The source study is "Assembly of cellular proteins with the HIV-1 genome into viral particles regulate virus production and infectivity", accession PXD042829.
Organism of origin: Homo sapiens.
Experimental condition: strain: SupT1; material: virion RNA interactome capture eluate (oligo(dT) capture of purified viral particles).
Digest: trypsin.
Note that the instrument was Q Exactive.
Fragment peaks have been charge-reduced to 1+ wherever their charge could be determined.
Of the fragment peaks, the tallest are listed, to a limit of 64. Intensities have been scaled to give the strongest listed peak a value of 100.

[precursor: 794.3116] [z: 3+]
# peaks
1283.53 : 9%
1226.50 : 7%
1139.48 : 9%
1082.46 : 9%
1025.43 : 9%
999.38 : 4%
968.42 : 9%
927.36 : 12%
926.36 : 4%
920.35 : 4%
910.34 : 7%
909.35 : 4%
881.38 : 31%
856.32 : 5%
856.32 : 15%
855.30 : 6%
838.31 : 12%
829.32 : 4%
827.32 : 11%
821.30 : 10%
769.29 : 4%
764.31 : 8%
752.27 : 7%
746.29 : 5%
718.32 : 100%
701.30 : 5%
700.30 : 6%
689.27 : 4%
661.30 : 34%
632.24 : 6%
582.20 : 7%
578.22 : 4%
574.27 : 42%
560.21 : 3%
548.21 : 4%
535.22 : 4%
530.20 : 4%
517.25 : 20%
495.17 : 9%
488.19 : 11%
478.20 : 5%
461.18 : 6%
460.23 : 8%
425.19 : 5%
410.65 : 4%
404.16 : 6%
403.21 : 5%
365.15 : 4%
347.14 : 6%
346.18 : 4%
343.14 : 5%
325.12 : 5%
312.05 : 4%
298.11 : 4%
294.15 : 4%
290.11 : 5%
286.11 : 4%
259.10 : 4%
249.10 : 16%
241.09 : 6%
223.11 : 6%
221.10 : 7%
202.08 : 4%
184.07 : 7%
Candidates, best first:
1) QHMDSSTSAASSSNYC[Carbamidomethyl]NQMM[Oxidation]K (55%)
2) QHMDSSTSAASSSNYC[Carbamidomethyl]NQM[Oxidation]MK (5%)
The fragments leave the site open.
Marked peaks (top candidate): 294.15 [y2], 425.19 [y3], 827.32 [y6], 926.36 [y17-H2O^2+], 249.10 [b2-NH3], 495.17 [b4-NH3], 582.20 [b5-NH3], 769.29 [b7-H2O], 856.32 [b8-H2O], 927.36 [b9-H2O], 999.38 [b10-NH3]